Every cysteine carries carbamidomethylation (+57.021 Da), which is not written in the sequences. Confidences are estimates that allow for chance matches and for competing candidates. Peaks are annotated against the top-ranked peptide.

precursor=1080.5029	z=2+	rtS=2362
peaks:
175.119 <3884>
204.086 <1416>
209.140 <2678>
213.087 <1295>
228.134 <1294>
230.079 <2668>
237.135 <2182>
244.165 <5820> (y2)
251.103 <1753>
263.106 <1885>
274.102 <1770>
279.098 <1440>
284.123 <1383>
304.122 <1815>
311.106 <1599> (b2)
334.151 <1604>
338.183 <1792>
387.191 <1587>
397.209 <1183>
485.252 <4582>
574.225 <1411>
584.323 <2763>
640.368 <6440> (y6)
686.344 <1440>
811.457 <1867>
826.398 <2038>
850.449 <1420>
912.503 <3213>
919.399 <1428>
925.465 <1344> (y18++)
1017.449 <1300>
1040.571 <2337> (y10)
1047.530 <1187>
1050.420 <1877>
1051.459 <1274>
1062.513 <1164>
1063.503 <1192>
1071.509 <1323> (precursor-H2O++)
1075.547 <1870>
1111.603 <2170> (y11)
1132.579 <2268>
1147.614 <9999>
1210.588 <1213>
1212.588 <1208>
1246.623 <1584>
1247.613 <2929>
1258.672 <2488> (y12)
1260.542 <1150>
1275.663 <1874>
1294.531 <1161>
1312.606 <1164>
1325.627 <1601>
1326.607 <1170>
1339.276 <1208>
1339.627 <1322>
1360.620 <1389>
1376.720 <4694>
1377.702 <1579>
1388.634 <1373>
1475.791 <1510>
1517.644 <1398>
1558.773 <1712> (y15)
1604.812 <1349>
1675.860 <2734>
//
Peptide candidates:
1. YM(ox)SGFGNEFASEALPDALPK 0.90
Modified residues: oxidation on M2
Chemical formula: C97H142N22O32S
Monoisotopic mass: 2158.9881 Da
Precursor mass error: +1.4 ppm
Bonds covered: 7 of 19
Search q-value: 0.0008
Order not shown by the fragments: Y1-M2, S3-F5, G6-E8, S11-L14, P15-L18, P19-K20
Looks chimeric with: SDAIVAEVTQPSLGVGYEIGR (2+, m/z 1081.06): y1 175.119, b3 274.102, b4 387.191, y8 850.449, y11 1147.614, y13 1376.720, y14 1475.791, y16 1675.860

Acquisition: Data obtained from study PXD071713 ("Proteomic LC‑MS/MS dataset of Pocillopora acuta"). Material from Pocillopora acuta was analysed. Conditions of this sample: material: whole larvae (pool of 10); time: stage 4 settler. Cleavage enzyme: trypsin. The instrument in this experiment was Q Exactive HF; ions were fragmented by HCD.